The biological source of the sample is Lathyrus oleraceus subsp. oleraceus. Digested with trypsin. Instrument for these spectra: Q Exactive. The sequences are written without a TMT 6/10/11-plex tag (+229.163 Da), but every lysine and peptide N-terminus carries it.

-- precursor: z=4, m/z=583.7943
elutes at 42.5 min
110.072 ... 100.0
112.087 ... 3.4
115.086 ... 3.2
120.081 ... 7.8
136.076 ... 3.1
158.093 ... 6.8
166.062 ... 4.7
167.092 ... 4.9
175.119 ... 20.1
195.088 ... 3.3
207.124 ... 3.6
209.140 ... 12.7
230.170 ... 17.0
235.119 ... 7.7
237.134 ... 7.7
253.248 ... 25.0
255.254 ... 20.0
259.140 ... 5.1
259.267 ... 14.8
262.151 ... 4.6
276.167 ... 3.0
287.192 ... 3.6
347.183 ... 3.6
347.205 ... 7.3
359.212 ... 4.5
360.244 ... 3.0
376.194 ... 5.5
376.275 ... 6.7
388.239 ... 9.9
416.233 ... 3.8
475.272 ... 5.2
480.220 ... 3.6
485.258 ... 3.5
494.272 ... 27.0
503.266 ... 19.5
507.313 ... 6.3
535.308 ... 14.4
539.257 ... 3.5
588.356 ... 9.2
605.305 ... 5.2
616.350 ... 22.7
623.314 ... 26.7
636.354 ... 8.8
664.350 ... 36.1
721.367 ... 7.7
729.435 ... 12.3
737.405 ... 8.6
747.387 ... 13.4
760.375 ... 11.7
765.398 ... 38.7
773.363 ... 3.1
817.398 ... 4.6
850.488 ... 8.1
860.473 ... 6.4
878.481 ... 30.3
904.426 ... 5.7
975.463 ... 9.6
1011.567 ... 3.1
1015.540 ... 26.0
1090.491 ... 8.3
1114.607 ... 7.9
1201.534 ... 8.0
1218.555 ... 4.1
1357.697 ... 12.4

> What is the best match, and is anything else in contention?
GTFETIHVQDASGHEFATR (confidence 99%)

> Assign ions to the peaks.
- y1, 175.119
- y2, 276.167
- y3, 347.205
- y4, 494.272
- y5, 623.314
- y6, 760.375
- y7, 817.398
- y8, 904.426
- y9, 975.463
- y10, 1090.491
- y11, 1218.555
- b1, 287.192
- b2, 388.239
- b3, 535.308
- b4, 664.350
- b5, 765.398
- b6, 878.481
- b7, 1015.540
- b8, 1114.607
- b10, 1357.697
- y1-17, 158.093
- y2-17, 259.140
- y5-18, 605.305
- y11-17, 1201.534
- b5-18, 747.387
- b6-18, 860.473
- a2, 360.244
- a3, 507.313
- a4, 636.354
- a5, 737.405
- a6, 850.488
- int(GH-28), 167.092
- int(GH), 195.088
- int(HV-28), 209.140
- int(HV), 237.134
- int(HVQD), 480.220
- H immonium, 110.072
- R-17 immonium, 112.087
- F immonium, 120.081
- whole tag, 230.170

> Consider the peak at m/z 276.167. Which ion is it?
m/z 276.167: y2, the last 2 residues (TR), charge 1+.

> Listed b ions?
b1, b2, b3, b4, b5, b6, b7, b8 and b10.

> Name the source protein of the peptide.
40S ribosomal protein S4 (KIW84_076768, A0A9D4VXD6, Pisum sativum), residues 228 to 246.

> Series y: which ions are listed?
y1, y2, y3, y4, y5, y6, y7, y8, y9, y10 and y11.